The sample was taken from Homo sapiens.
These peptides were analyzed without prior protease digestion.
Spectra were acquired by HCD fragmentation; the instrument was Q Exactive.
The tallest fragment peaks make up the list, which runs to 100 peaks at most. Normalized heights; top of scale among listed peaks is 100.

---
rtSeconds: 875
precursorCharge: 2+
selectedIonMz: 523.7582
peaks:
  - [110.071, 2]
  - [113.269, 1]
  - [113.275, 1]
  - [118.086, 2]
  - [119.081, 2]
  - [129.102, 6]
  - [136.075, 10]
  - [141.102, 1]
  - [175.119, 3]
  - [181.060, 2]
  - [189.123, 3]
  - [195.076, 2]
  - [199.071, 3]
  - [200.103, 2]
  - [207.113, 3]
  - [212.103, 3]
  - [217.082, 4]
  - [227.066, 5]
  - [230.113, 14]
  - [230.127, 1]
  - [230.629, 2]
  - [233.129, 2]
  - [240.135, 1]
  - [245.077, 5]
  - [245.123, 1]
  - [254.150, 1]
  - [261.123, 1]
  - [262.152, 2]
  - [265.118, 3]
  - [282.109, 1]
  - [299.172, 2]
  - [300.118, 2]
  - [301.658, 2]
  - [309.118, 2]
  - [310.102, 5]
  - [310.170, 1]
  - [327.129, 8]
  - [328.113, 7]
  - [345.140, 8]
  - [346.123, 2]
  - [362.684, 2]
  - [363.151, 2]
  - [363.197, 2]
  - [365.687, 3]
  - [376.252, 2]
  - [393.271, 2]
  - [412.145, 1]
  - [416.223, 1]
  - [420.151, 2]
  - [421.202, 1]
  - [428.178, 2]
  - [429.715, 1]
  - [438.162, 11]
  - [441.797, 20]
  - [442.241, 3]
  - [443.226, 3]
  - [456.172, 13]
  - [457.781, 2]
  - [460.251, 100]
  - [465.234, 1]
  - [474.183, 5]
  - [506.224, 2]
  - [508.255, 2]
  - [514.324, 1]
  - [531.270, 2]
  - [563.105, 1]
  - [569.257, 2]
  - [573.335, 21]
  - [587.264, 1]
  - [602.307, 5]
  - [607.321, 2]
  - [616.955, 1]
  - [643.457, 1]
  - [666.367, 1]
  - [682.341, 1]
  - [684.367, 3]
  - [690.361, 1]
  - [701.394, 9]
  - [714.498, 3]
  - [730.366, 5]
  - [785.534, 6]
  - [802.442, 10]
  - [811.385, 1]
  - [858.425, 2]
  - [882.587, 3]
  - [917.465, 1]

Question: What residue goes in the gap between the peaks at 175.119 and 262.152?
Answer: The residue matching the gap of 87.033 is serine (S), residue mass 87.032.

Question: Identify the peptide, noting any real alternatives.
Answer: EDTQIPTSR
Match confidence: firm

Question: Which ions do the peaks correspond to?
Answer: 175.119 = y1 | 212.103 = internal TQ-H2O | 217.082 = a2 | 227.066 = b2-H2O | 230.113 = internal TQ | 230.629 = y4++ | 245.077 = b2 | 245.123 = y2-NH3 | 262.152 = y2 | 327.129 = internal DTQ-H2O | 328.113 = b3-H2O | 345.140 = internal DTQ | 346.123 = b3 | 363.197 = y3 | 442.241 = y4-H2O | 443.226 = y4-NH3 | 456.172 = b4-H2O | 460.251 = y4 | 474.183 = b4 | 569.257 = b5-H2O | 573.335 = y5 | 587.264 = b5 | 684.367 = y6-NH3 | 701.394 = y6 | 802.442 = y7 | 917.465 = y8

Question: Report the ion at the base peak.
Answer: You are looking at y4 at m/z 460.251, which corresponds to the last 4 residues (PTSR), charge 1+.

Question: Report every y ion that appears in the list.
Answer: y1, y2, y3, y4, y5, y6, y7 and y8.

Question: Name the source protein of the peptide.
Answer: ATPase family gene 2 protein homolog A (AFG2A, Q8NB90), residues 241 to 249.